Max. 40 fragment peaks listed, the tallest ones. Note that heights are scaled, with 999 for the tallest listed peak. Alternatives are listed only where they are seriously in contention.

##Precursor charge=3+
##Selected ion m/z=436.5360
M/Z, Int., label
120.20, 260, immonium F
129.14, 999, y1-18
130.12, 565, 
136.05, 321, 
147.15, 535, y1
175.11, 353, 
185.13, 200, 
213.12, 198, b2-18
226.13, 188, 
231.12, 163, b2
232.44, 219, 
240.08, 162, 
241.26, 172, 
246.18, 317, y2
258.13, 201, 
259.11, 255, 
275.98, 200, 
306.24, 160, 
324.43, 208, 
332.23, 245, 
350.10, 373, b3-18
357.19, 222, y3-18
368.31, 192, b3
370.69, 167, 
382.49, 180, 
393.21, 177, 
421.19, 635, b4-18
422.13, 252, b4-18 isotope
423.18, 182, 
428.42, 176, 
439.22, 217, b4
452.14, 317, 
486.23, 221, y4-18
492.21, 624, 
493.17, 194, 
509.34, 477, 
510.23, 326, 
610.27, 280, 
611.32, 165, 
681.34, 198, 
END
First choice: ETHAAFM(+15.99)EEVK
Confidence in the match: 0.99
Lower-ranked matches: none
Modifications: oxidation on M7
Formula: C56H86N14O20S
Calculated mass: 1306.5864 Da
Precursor error: -0.1 ppm
Bond coverage: 5 of 10
From protein: Dystrophin-related protein 2 (Drp2, Q05AA6)
Residues: 143-153

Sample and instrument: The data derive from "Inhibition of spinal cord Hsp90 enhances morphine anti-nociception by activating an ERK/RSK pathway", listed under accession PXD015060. The biological material was derived from Mus musculus. Conditions of this sample: material: spinal cord lysate; extract: SDS-PAGE gel slice, in-gel trypsin digest. Tandem mass spectra were obtained on Orbitrap Fusion Lumos. MS2 resolution: low (0.5 m/z tolerance).